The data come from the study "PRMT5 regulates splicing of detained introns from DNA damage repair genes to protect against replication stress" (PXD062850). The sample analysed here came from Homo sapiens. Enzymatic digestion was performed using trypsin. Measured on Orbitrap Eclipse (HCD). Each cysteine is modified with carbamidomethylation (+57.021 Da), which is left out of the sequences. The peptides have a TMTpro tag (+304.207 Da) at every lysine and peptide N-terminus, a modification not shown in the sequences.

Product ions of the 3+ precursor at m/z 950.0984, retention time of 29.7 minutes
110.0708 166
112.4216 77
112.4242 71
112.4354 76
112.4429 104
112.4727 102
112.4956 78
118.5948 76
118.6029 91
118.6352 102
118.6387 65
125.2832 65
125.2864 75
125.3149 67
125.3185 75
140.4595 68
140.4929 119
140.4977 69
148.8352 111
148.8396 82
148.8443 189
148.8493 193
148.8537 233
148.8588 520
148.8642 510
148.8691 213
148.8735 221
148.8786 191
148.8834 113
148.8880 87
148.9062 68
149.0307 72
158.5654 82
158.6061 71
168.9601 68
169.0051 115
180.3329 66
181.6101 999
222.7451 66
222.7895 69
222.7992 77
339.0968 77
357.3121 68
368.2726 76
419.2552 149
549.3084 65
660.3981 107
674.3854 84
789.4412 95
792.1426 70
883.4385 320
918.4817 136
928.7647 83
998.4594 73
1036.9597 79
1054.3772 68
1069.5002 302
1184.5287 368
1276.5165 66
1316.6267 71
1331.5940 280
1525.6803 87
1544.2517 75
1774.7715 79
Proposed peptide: NLQEEM[Oxidation]EEGHFDADGNYFLNR
Confidence in the match: 99%
Theoretical neutral mass: 2847.2731 Da; Precursor mass error: +0.1 ppm; Matched intensity: 26%; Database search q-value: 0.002; Neutral mass: 2847.273 Da; Stretches of unproven order: L2-Q3, M6-E8, G9-H10, G15-Y17, F18-R21
Assigned peaks:
ion	m/z
y4	549.31
y7	883.44
y8	998.46
y9	1069.50
y10	1184.53
y11	1331.59
y13	1525.68
b1	419.26
b3	660.40
b4	789.44
b5	918.48
b9-64	1316.63
precursor-64^3	928.76
immonium H	110.07